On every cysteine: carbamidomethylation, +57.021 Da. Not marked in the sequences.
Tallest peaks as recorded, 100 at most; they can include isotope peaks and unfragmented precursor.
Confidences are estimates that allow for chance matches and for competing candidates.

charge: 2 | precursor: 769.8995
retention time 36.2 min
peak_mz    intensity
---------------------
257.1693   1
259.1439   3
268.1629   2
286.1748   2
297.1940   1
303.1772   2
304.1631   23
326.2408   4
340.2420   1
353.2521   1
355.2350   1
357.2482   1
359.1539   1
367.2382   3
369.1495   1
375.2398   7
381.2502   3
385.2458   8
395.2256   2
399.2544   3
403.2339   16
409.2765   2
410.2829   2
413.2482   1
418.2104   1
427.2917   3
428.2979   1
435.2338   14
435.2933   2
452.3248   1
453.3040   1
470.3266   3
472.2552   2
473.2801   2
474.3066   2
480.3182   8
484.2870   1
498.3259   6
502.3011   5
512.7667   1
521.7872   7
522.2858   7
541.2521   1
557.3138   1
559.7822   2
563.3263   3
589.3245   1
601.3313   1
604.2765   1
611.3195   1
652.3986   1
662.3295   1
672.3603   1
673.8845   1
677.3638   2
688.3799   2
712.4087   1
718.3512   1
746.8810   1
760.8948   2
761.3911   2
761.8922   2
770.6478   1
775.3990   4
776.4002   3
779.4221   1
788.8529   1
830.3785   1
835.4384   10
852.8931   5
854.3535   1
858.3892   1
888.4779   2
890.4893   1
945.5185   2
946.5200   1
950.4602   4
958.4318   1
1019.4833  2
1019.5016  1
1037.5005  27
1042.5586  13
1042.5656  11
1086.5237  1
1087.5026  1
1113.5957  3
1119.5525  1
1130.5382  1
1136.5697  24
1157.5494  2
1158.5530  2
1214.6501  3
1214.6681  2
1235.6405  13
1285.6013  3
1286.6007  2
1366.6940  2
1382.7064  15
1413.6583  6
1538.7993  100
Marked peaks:
268.1629 → internal VVS-H2O
286.1748 → internal VVS
304.1631 → b3
359.1539 → internal VSDG
375.2398 → a4
403.2339 → b4
418.2104 → y3-NH3
435.2338 → y3
474.3066 → a5
484.2870 → b5-H2O
502.3011 → b5
559.7822 → y10-H2O(2+)
563.3263 → y4
589.3245 → b6
677.3638 → y5
760.8948 → precursor-H2O(2+)
761.3911 → b8
835.4384 → y7
950.4602 → y8
1019.4833 → y9-H2O
1037.5005 → y9
1119.5525 → y10-NH3
1136.5697 → y10
1235.6405 → y11
1382.7064 → y12
1538.7993 → precursor
Best hit: GVFVVSDGTNKPYR
Chance of being right: 0.99
Formula: C69H107N19O21
Monoisotopic mass: 1537.7889 Da
Mass error: -2.9 ppm
Share of listed intensity explained: 61%
Backbone bonds with an ion: 10 of 13
Protein: NADH-quinone oxidoreductase subunit D (nuoD, Q9A6X4)
Protein positions: 343-356
Organism: Caulobacter vibrioides
Neutral mass: 1537.784 Da
Termini: one end was not made by the enzyme
Residues the ladder does not order: G1-V2, P12-R14

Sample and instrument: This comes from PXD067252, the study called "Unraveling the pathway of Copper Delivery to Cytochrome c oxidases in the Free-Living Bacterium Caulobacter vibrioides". Sample: Caulobacter vibrioides NA1000. Recorded for this sample: strain: NA1000; material: whole cells. Digestion was done with trypsin. The spectra were recorded on timsTOF Pro.